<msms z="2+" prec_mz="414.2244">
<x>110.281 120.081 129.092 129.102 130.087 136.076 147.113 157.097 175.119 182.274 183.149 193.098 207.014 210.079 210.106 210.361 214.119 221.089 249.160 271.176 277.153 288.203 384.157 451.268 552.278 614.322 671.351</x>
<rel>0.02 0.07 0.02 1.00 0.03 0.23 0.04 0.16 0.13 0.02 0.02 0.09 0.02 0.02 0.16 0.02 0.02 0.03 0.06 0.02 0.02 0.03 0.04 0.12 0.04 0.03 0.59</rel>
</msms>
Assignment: GVGYYLR [99%]
Elemental formula: C39H58N10O10
Calculated mass: 826.4337 Da
Precursor error: +0.6 ppm
Explained intensity: 80%
Backbone bonds with an ion: 5 of 6
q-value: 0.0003
Protein: Transcriptional regulatory protein WalR (walR, P37478)
Location: 224-230
Neutral mass: 826.434 Da
Peak labels:
- y1, 175.119
- y2, 288.203
- y3, 451.268
- y4, 614.322
- y5, 671.351
- b2, 157.097
- b3, 214.119
- y2-NH3, 271.176
- a2, 129.102
- int. YL-CO, 249.160
- int. YL, 277.153
- int. GYY, 384.157
- Imm-Y, 136.076

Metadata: The analysed material came from Bacillus subtilis subsp. subtilis str. 168. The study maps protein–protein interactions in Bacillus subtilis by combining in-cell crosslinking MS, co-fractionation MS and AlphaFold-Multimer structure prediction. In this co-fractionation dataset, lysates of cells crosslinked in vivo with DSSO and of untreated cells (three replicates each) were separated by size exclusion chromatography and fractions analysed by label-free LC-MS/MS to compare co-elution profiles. Experimental condition: strain: 168. The digesting enzyme was trypsin. Spectra were acquired on Q Exactive.